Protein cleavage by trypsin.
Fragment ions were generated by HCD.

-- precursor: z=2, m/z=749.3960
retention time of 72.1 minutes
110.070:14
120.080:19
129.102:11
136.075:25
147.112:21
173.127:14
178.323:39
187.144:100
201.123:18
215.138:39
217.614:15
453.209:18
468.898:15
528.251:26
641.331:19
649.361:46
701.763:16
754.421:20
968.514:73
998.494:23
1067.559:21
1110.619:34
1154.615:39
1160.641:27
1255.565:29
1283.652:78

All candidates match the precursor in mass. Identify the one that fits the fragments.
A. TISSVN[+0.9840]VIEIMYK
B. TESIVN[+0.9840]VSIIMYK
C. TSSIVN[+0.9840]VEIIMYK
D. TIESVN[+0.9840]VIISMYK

D

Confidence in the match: 95%
Labelled peaks:
y1	147.112
y4	528.251
y5	641.331
y6	754.421
y8	968.514
y9	1067.559
y10	1154.615
y11	1283.652
b2	215.138
y1-H2O	129.102
a2	187.144
int(IS-CO)	173.127
int(IS)	201.123
immonium Y	136.075